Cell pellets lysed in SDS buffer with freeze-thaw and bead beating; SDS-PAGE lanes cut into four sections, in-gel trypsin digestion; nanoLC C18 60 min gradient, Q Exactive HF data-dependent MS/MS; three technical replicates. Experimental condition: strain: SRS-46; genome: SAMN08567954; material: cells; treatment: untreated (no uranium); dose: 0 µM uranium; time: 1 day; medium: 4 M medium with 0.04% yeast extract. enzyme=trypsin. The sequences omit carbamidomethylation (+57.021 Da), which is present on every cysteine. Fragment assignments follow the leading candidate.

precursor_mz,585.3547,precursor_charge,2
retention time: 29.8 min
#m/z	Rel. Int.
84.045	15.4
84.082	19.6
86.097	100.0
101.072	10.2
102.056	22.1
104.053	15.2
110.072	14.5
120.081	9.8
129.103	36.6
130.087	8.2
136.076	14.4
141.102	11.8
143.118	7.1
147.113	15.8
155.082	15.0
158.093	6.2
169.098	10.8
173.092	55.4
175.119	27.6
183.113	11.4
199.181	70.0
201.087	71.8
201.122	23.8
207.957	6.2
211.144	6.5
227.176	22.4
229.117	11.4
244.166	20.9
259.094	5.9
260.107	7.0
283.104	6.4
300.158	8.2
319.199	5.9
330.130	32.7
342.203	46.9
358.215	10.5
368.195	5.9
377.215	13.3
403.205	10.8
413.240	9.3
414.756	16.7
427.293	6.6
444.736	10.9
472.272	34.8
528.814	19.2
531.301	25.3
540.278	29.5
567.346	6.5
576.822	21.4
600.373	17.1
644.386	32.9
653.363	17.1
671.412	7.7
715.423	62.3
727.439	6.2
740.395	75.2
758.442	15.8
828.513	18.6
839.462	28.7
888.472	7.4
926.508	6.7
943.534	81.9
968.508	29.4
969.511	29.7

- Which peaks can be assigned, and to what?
    84.05 immonium E-H2O
  86.10 immonium L/I
  102.06 immonium E
  158.09 y1-NH3+
  175.12 y1+
  199.18 a2+
  227.18 b2+
  300.16 internal LDA
  342.20 b3+
  413.24 b4+
  414.76 y7++
  472.27 y8++
  528.81 y9++
  644.39 y5+
  828.51 y7+
  926.51 y8-NH3+
  943.53 y8+

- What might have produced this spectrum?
  LLDALEARLR
Confidence: 0.98
Likely co-fragmented peptide: QGGGLSAPALTAK [z=2] - y1+ 147.11, y3+ 319.20, y6+ 600.37, y7+ 671.41, y8+ 758.44